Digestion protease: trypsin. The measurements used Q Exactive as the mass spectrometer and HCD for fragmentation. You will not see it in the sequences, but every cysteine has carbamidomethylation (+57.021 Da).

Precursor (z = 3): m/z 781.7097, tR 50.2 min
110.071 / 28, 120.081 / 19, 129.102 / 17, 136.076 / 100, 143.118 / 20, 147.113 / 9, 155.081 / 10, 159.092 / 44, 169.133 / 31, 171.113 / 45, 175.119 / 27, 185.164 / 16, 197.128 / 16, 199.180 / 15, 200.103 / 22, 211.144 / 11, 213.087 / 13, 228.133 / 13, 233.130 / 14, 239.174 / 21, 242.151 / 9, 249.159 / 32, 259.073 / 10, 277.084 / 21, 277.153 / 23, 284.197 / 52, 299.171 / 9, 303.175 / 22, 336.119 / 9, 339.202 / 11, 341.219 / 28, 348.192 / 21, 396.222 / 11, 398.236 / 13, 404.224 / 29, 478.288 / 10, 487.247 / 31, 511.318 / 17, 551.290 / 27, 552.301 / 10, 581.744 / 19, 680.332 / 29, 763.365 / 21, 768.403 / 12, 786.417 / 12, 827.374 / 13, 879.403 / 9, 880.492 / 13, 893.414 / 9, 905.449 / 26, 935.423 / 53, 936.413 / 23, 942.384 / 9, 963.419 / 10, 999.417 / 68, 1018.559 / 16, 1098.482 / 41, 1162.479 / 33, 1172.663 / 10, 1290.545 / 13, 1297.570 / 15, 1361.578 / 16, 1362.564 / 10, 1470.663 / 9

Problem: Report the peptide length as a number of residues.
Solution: Residues: 23.

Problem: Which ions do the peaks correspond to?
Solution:
120.08,F immonium
136.08,Y immonium
143.12,a2
155.08,int(GP)
169.13,int(PV-CO)
171.11,b2
175.12,y1
197.13,int(PV)
200.10,int(AQ)
228.13,int(VGA)
259.07,int(M[Oxidation]E-H2O)
277.08,int(M[Oxidation]E)
284.20,b3
299.17,int(VAQ)
303.18,y3
336.12,int(YGD)
341.22,int(AIVG)
396.22,int(PVAQ)
404.22,y4
511.32,b6
551.29,y5
581.74,y10(2+)
680.33,y6
768.40,b9-H2O
786.42,b9
827.37,y7
935.42,y9-CH4SO
942.38,y8
999.42,y9
1098.48,y10-CH4SO
1162.48,y10
1290.55,y11
1297.57,y12-CH4SO
1361.58,y12

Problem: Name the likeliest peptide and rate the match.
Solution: VAIVGAMSGPVAQYGDM[Oxidation]EFTGAR
Probability: 99%

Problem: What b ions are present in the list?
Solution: b2, b3, b6 and b9.

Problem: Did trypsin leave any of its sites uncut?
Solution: No.

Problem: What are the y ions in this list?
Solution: y1, y3, y4, y5, y6, y7, y8, y9, y10, y11 and y12.

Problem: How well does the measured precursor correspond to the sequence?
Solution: theoretical_mz=781.7084; error=+1.6 ppm.